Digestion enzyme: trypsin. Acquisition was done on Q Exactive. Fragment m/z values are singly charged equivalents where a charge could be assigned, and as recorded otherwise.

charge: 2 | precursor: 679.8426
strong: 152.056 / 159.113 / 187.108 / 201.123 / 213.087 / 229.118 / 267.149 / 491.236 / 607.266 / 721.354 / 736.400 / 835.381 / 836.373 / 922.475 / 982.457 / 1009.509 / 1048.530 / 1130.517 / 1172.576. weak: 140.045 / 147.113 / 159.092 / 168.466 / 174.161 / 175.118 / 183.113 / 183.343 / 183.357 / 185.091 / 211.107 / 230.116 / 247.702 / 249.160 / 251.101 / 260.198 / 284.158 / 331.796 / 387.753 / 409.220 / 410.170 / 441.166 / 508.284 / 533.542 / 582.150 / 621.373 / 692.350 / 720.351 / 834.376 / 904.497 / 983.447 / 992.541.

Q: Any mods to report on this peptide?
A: No, none.

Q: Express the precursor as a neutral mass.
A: The neutral mass is 1357.671 Da, from (m/z − 1.00728) × 2.

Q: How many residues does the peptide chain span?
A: The peptide has 11 residues.

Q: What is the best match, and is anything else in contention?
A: SVYSWDIVAYR
Confidence: firm, 99%

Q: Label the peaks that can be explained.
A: imm W 159.092, a(2) 159.113, y(1) 175.118, b(2) 187.108, y(3) 409.220, y(4) 508.284, y(5) 621.373, y(6) 736.400, y(7) 922.475, y(8) 1009.509, y(9) 1172.576

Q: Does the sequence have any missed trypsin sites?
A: None were missed.